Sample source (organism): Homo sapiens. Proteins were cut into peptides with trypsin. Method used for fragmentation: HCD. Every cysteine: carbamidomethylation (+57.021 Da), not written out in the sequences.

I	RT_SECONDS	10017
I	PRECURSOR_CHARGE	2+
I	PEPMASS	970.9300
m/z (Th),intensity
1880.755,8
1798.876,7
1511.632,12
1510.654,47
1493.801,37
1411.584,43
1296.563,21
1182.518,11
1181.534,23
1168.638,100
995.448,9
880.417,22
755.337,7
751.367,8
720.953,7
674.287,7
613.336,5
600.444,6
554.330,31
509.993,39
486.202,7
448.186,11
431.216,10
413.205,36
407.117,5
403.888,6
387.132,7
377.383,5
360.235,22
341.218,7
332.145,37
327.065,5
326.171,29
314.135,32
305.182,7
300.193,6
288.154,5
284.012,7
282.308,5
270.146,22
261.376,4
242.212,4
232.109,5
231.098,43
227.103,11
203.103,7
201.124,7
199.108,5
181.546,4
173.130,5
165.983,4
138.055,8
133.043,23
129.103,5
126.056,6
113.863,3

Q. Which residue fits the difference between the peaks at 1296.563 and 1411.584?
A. Between the peaks lies a gap of 115.021, matching aspartate (D), for which the residue mass is 115.027.

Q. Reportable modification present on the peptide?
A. Nope.

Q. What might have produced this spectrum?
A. TETVVDDWDEEFDRGK
How sure: 99%
Other candidates: none in contention

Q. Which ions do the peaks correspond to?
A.
| m/z | ion |
|---|---|
| 360.24 | y3 +RGK |
| 751.37 | y6 +EFD |
| 880.42 | y7 +E |
| 995.45 | y8 +D |
| 1181.53 | y9 +W |
| 1296.56 | y10 +D |
| 1411.58 | y11 +D |
| 1510.65 | y12 +V |
| 231.10 | b2 +TE |
| 332.15 | b3 +T |
| 431.22 | b4 +V |
| 129.10 | y1-H2O |
| 314.14 | b3-H2O |
| 413.21 | b4-H2O |
| 203.10 | a2 |
| 173.13 | TV-CO internal |
| 201.12 | TV internal |
| 300.19 | TVV internal |